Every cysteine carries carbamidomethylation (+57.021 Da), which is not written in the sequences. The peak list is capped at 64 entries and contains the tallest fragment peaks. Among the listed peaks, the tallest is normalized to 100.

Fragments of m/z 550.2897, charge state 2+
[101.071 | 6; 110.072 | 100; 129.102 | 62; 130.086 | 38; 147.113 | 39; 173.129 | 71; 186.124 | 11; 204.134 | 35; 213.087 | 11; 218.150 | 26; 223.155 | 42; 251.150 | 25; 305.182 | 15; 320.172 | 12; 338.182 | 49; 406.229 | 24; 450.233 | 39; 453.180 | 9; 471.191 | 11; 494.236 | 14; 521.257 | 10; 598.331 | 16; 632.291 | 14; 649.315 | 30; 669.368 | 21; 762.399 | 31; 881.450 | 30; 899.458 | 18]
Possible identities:
1) TVHIQDTTGK [0.99]
Theoretical neutral mass: 1098.5669 Da | Mass error: -1.9 ppm | Intensity explained: 88% | Backbone bonds with an ion: 8 of 9 | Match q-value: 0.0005 | Specificity: one end was not made by the enzyme
Peak labels:
* 101.071 = Q immonium
* 110.072 = H immonium
* 129.102 = y1-H2O+
* 130.086 = y1-NH3+
* 147.113 = y1+
* 173.129 = a2+
* 186.124 = y2-H2O+
* 204.134 = y2+
* 223.155 = internal HI-CO
* 251.150 = internal HI
* 305.182 = y3+
* 320.172 = b3-H2O+
* 338.182 = b3+
* 406.229 = y4+
* 450.233 = y8++
* 494.236 = internal HIQD
* 521.257 = y5+
* 632.291 = y6-NH3+
* 649.315 = y6+
* 762.399 = y7+
* 881.450 = y8-H2O+
* 899.458 = y8+

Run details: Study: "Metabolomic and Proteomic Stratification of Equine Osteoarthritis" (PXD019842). Derived from Equus caballus. Experimental condition: material: synovial fluid; extract: ProteoMiner depleted. Digestion was done with trypsin. The peptides were measured on Q Exactive.